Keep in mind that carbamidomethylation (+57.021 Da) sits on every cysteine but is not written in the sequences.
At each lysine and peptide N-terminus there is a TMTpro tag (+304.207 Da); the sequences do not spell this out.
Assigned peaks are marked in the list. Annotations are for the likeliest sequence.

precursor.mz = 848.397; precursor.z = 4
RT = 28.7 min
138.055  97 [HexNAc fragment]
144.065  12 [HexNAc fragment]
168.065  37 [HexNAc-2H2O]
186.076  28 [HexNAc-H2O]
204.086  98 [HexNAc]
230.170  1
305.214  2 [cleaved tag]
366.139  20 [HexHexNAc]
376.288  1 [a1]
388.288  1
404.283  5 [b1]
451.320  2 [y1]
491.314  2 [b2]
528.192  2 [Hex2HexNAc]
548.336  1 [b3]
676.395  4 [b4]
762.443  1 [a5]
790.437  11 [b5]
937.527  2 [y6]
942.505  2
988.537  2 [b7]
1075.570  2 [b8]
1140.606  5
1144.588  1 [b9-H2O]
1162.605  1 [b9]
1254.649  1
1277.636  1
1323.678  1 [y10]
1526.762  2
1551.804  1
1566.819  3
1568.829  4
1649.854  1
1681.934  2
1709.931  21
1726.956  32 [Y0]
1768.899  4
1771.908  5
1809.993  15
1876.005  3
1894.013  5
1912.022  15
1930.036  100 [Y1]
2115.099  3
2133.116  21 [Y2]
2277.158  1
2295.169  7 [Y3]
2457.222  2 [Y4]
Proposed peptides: {"VSGQNPTSSN[Glycan:HexNAc5Hex4]K": "90%"}
Mods: an N-glycan of composition HexNAc5Hex4 on N10
Calculated mass: 3389.5588 Da
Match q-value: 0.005
Protein: Thy-1 membrane glycoprotein (Thy1, P01830)
Observed mass: 3389.559 Da
Order taken from the database: P6-T7

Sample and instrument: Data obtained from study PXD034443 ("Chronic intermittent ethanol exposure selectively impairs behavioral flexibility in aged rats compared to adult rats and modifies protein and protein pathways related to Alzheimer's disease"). Species of origin: Rattus norvegicus. Recorded for this sample: material: hippocampus; time: aged (70 weeks old at start); tmt mix: ethanol gavage and water gavage rats; fraction: 1. The digesting enzyme was trypsin. The mass spectrometer used for acquisition was Q Exactive HF.